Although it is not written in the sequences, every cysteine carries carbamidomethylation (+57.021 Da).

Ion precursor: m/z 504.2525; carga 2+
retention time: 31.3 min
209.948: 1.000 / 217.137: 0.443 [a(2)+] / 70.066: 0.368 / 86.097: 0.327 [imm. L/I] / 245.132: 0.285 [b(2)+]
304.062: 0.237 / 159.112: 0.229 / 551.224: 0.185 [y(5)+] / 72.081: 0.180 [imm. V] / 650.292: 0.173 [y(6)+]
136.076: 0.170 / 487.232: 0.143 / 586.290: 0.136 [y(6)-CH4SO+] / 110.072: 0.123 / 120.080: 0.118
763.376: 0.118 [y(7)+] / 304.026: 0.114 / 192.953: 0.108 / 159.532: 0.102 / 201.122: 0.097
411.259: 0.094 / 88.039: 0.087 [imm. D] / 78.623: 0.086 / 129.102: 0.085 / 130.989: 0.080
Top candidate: MLIVGGM(+15.99)DR
Probability correct: 0.90
Lower-ranked matches: none in contention
Error: -3.5 ppm
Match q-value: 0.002
Taxon: Toxoplasma gondii
Neutral mass: 1006.490 Da

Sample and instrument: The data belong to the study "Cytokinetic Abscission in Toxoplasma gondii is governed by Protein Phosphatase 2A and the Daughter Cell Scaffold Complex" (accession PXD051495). Sample organism: Toxoplasma gondii. Parasite lysates immunoprecipitated with anti-Ty or anti-myc on protein A beads; iST kit (IP) or urea/trypsin in-solution digestion (input); nanoLC C18 90 min gradient, Q Exactive HF, data-dependent HCD. Proteins were digested with trypsin. Spectrometer: Q Exactive HF.